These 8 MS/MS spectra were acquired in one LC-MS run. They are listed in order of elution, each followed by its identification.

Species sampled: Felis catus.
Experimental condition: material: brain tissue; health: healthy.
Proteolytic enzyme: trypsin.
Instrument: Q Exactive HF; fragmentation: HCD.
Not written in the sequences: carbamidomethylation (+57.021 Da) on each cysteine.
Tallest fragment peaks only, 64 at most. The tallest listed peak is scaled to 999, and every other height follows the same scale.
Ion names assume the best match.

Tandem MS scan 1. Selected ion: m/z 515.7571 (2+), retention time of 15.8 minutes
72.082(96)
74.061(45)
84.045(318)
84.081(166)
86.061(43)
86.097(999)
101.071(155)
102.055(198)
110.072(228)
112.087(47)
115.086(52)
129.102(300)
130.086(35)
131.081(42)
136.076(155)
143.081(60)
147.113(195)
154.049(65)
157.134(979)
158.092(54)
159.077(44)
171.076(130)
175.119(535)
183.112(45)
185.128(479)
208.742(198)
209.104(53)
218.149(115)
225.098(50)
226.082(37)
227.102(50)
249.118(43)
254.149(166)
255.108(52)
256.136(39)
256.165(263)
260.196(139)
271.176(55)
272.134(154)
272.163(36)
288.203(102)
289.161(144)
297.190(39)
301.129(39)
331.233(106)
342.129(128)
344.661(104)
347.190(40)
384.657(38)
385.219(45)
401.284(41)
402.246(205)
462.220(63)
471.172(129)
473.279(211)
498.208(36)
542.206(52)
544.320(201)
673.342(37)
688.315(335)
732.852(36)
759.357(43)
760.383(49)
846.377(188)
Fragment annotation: 84.045 -> Imm-E-H2O, 84.081 -> Imm-K-NH3, 86.097 -> Imm-L/I, 102.055 -> Imm-E, 129.102 -> y1-H2O, 130.086 -> y1-NH3, 131.081 -> internal SA-CO, 147.113 -> y1, 157.134 -> a2, 159.077 -> internal SA, 185.128 -> b2, 218.149 -> y2, 227.102 -> internal PE, 254.149 -> b3-H2O, 272.163 -> b3, 342.129 -> internal PED, 344.661 -> y6 2+, 347.190 -> y3, 462.220 -> y4, 471.172 -> internal PEDE, 542.206 -> internal PEDEA, 688.315 -> y6, 759.357 -> y7, 846.377 -> y8
Best hit: ALSAPEDEAK
Confidence: 99%
Intensity explained: 56% | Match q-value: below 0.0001 | Protein match: Plectin (PYGM, A0ABI7VTX6) | Observed mass: 1029.500 Da | Stretches of unproven order: A1-L2, P5-E6

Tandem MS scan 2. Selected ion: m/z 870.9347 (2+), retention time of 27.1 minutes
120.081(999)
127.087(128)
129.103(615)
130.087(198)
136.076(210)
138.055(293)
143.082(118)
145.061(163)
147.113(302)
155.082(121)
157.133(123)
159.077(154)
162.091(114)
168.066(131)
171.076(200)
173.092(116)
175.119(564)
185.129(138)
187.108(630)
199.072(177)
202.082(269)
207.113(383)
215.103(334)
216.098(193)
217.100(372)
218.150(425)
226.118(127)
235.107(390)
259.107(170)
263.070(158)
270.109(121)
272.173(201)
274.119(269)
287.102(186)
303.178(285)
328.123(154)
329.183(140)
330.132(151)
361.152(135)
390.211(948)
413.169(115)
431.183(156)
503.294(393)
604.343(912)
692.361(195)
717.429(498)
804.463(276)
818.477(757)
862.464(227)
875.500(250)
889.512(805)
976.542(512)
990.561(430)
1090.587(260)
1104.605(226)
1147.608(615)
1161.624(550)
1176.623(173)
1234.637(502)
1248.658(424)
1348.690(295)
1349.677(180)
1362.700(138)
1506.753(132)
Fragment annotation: 120.081 -> Imm-F, 175.119 -> y1, 207.113 -> a2, 216.098 -> internal SGA, 217.100 -> b2-H2O, 235.107 -> b2, 274.119 -> b3-H2O, 303.178 -> y3, 329.183 -> internal ISGA, 390.211 -> y4, 503.294 -> y5, 804.463 -> y8, 875.500 -> y9, 976.542 -> y10, 1090.587 -> y11, 1147.608 -> y12, 1234.637 -> y13, 1348.690 -> y14, 1506.753 -> y16
Best hit: FSGTNSGNTATLSISGAR
Confidence: 99%
Intensity explained: 39% | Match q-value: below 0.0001 | Protein match: Ig lambda variable (A0A291NHB5) | Observed mass: 1739.855 Da | Stretches of unproven order: F1-S2, G3-T4, T11-S13, G16-A17

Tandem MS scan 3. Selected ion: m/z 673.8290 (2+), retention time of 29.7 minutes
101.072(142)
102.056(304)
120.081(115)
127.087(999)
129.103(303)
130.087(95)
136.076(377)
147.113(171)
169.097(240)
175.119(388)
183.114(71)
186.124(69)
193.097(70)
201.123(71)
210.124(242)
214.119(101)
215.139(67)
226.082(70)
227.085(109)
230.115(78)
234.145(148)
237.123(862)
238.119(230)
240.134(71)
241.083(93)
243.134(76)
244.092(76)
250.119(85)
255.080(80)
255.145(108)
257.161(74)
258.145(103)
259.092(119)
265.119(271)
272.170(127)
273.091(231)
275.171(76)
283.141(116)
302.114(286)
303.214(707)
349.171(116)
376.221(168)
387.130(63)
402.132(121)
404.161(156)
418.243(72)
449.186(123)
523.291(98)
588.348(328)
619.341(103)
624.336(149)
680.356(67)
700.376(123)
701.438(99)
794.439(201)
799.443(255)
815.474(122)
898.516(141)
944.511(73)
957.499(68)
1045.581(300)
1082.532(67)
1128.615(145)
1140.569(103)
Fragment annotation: 102.056 -> Imm-E, 120.081 -> Imm-F, 129.103 -> y1-H2O, 130.087 -> y1-NH3, 136.076 -> Imm-Y, 147.113 -> y1, 234.145 -> y2, 237.123 -> a2, 265.119 -> b2, 349.171 -> y3, 680.356 -> y6, 1082.532 -> y10
Best hit: TYATTEAFIDSK
Confidence: 90%
Intensity explained: 26% | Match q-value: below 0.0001 | Protein match: Synapsin III (SYN3, A0ABI7ZEI3) | Observed mass: 1345.643 Da | Stretches of unproven order: T1-Y2, A3-E6, A7-I9

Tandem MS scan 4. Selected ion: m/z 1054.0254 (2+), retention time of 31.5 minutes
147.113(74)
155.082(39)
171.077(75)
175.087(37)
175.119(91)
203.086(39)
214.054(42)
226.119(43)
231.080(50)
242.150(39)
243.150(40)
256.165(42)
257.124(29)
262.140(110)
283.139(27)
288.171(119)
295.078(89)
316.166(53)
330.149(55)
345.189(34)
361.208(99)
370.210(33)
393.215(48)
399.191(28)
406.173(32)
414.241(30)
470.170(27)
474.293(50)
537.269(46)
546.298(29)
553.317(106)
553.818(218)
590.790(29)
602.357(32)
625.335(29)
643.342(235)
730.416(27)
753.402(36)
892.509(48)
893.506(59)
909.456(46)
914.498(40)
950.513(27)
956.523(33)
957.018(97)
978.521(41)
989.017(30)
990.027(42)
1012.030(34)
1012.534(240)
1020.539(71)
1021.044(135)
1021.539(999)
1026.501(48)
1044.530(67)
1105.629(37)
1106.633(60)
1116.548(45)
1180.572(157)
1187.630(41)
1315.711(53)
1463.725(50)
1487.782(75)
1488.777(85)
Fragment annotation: 147.113 -> y1, 231.080 -> b2-CH4SO, 262.140 -> y2, 295.078 -> b2, 330.149 -> b3-CH4SO, 361.208 -> y3, 474.293 -> y4, 602.357 -> y5, 730.416 -> y6, 1187.630 -> y10
Best hit: M[Oxidation]M[Oxidation]VGNNLKDTQLQQIVDK
Confidence: 90%
Intensity explained: 13% | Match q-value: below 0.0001 | Protein match: Protein phosphatase 3 regulatory subunit B, alpha (PPP3R1, A0ABI7YZ23) | Observed mass: 2106.036 Da | Stretches of unproven order: V3-K8, D9-L12

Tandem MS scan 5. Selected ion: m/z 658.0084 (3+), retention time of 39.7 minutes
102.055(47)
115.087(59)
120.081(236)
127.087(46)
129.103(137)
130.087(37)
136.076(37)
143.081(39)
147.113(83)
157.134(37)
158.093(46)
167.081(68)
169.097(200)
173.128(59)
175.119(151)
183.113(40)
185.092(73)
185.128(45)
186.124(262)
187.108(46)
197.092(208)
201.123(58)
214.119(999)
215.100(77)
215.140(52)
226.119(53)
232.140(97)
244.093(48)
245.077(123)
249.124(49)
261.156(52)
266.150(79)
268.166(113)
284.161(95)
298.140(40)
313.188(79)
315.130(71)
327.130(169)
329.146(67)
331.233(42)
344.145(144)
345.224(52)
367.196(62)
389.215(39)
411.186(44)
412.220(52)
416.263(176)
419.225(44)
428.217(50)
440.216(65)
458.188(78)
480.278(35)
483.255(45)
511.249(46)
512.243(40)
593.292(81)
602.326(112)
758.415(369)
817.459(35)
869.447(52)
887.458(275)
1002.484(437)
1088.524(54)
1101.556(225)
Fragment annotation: 102.055 -> Imm-E, 115.087 -> a2, 120.081 -> Imm-F, 129.103 -> y1-H2O, 130.087 -> y1-NH3, 143.081 -> b2, 147.113 -> y1, 261.156 -> y2, 419.225 -> y4, 593.292 -> y11 2+, 1088.524 -> y10
Best hit: AAPSVTLFPPSNEELSANK
Confidence: 90%
Intensity explained: 13% | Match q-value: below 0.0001 | Observed mass: 1971.003 Da | Stretches of unproven order: P3-F8, P10-L15, S16-A17
Probable second peptide in the scan: VNVDEVGGEALGR, 2+, precursor 657.84. Ions: 175.119 -> y1, 214.119 -> b2, 232.140 -> y2, 313.188 -> b3, 345.224 -> y3, 416.263 -> y4, 428.217 -> b4, 602.326 -> y6, 758.415 -> y8, 887.458 -> y9, 1002.484 -> y10, 1101.556 -> y11

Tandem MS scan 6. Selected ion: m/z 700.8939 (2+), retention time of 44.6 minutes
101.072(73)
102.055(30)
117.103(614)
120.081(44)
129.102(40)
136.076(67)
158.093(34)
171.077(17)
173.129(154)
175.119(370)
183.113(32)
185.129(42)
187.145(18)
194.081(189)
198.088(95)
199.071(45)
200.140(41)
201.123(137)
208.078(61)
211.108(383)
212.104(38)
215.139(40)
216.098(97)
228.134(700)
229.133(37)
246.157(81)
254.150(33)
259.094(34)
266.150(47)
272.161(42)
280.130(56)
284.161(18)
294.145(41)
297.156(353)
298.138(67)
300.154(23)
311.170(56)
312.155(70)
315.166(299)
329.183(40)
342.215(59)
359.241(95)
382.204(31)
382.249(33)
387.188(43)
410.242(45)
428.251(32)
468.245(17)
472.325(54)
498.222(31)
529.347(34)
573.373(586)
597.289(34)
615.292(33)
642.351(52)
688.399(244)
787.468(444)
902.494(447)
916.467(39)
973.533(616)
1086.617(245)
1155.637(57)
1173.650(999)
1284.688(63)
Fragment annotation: 101.072 -> Imm-Q, 158.093 -> y1-NH3, 173.129 -> internal SL-CO, 175.119 -> y1, 183.113 -> internal SL-H2O, 185.129 -> internal LA, 187.145 -> internal TI-CO, 198.088 -> internal QS-H2O, 200.140 -> a2, 201.123 -> internal SL, 211.108 -> b2-NH3, 215.139 -> internal TI, 216.098 -> internal QS, 228.134 -> b2, 229.133 -> y2-NH3, 246.157 -> y2, 254.150 -> internal SLA-H2O, 272.161 -> internal SLA, 297.156 -> b3-H2O, 298.138 -> b3-NH3, 300.154 -> internal LAD, 311.170 -> internal QSL-H2O, 315.166 -> b3, 329.183 -> internal QSL, 342.215 -> y3-NH3, 359.241 -> y3, 387.188 -> internal SLAD, 410.242 -> b4-H2O, 428.251 -> b4, 472.325 -> y4, 573.373 -> y5, 597.289 -> b6-NH3, 642.351 -> y12-H2O 2+, 688.399 -> y6, 787.468 -> y7, 902.494 -> y8, 973.533 -> y9, 1086.617 -> y10, 1155.637 -> b11, 1173.650 -> y11, 1284.688 -> y12-NH3
Best hit: VQSLADVDTILAR
Confidence: 99%
Intensity explained: 82% | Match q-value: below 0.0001 | Protein match: Laminin subunit beta 2 (LAMB2, A0ABI8ASV9) | Observed mass: 1399.773 Da | Stretches of unproven order: V1-Q2

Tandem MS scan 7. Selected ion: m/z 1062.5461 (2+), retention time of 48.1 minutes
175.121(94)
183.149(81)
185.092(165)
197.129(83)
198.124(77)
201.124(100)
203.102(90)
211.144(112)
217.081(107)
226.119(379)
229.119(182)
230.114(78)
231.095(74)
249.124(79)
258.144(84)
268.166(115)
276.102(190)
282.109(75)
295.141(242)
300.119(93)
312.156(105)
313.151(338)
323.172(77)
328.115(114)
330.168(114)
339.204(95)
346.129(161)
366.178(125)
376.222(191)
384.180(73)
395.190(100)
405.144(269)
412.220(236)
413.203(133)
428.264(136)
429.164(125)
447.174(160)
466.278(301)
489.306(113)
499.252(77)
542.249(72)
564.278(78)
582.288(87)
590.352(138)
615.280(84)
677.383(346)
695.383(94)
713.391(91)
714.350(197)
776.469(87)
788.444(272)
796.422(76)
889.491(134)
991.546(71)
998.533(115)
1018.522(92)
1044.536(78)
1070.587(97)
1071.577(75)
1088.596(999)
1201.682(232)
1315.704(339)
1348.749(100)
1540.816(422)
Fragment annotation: 201.124 -> a2, 229.119 -> b2, 258.144 -> y2-NH3, 295.141 -> internal PSQ-H2O, 312.156 -> b3-H2O, 313.151 -> internal PSQ, 330.168 -> b3, 376.222 -> y3, 412.220 -> internal PSQV, 413.203 -> b4-H2O, 447.174 -> internal DTTE, 489.306 -> y4, 499.252 -> internal PSQVS, 542.249 -> b5-H2O, 590.352 -> y5, 677.383 -> y6, 991.546 -> y9, 1070.587 -> y10-H2O, 1071.577 -> y10-NH3, 1088.596 -> y10, 1201.682 -> y11, 1348.749 -> y12
Best hit: LDTTEDTFLPSQVSTLTQK
Confidence: 99%
Intensity explained: 42% | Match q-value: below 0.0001 | Protein match: Reticulon (RTN4, A0ABI7VS56) | Observed mass: 2123.078 Da | Stretches of unproven order: L1-D2, T4-T7, S11-V13, T17-K19
Probable second peptide in the scan: M[Oxidation]QEPLVPVAAPLPQSAPQPSLETPPQPPPR, 3+, precursor 1062.56. Ions: 175.121 -> y1, 276.102 -> b2, 405.144 -> b3, 466.278 -> y4, 615.280 -> b5, 714.350 -> b6, 788.444 -> y7, 889.491 -> y8, 1315.704 -> y12, 1540.816 -> y14

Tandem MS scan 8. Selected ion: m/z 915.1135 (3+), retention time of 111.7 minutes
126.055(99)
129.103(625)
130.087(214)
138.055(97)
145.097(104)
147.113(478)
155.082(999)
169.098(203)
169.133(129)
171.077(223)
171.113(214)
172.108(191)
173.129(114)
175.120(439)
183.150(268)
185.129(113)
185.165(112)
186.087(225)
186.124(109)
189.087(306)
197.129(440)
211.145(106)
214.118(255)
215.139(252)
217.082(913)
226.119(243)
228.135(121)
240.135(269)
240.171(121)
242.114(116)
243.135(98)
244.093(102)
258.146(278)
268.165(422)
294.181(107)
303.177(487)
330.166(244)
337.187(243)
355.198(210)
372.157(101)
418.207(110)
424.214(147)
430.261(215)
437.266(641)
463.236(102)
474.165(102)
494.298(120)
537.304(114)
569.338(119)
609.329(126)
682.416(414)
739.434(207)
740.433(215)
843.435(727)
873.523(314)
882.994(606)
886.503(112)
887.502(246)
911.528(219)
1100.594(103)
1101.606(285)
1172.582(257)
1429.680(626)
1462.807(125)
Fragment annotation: 129.103 -> y1-H2O, 130.087 -> y1-NH3, 147.113 -> y1, 189.087 -> a2, 217.082 -> b2, 240.135 -> internal GSL-H2O, 258.146 -> internal GSL, 294.181 -> y2, 330.166 -> b3, 355.198 -> internal GSLP, 474.165 -> internal PCSE, 494.298 -> y4, 609.329 -> y5, 843.435 -> y7, 1429.680 -> y12
Best hit: SEIANVQDEAGSLPCSELPHDLSFK
Confidence: 90%
Intensity explained: 32% | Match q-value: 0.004 | Protein match: Reticulon (RTN4, A0ABI7VS56) | Observed mass: 2742.319 Da | Stretches of unproven order: S1-E2, A4-L13, P14-L18, P19-H20, L22-S23
Probable second peptide in the scan: TAPGLSSIVDFGPPLVEK, 2+, precursor 914.00. Ions: 682.416 -> y6, 739.434 -> y7, 886.503 -> y8, 1100.594 -> y10